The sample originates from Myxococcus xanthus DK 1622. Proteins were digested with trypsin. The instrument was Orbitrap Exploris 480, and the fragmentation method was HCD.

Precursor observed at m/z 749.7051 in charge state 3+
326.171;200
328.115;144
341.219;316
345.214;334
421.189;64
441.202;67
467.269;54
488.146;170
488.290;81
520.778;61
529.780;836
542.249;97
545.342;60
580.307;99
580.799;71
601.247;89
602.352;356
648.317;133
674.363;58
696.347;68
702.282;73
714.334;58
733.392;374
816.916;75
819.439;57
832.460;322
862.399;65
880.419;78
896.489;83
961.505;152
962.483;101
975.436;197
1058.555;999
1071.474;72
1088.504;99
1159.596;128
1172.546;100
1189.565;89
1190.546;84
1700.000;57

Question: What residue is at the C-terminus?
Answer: K = lysine.

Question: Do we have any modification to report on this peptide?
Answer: Yes, it is modified: carbamidomethylation on C5.

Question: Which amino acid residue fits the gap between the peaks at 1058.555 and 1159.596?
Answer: The gap comes to 101.041. The residue that fits is threonine (T), residue mass 101.048.

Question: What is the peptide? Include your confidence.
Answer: NLLFC(+57.02)PDDITPEVMGSLPTK (99%)

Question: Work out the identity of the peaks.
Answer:
* 1058.555 = y10
* 529.780 = y10++
* 733.392 = y7
* 602.352 = y6
* 345.214 = y3
* 832.460 = y8
* 341.219 = b3
* 326.171 = internal PEV
* 975.436 = b8
* 488.146 = internal C(+57.02)PDD
* 961.505 = y9
* 328.115 = internal PDD
* 648.317 = b5
* 1159.596 = y11
* 1172.546 = b10-NH3
* 580.307 = y11++
* 1088.504 = b9
* 542.249 = internal PDDIT
* 1189.565 = b10
* 488.290 = b4
* 880.419 = y16++
* 1071.474 = b9-NH3
* 441.202 = internal PDDI
* 421.189 = internal LFC(+57.02)
* 520.778 = y10-H2O++

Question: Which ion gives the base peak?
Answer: The peak at m/z 1058.555 is y10: the last 10 residues (PEVMGSLPTK), charge 1+.

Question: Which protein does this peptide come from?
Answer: non-specific serine/threonine protein kinase (MXAN_2177, Q1DAC3), residues 270 to 289.

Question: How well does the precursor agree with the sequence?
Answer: m/z calculated: 749.7060. Resulting error: -1.3 ppm.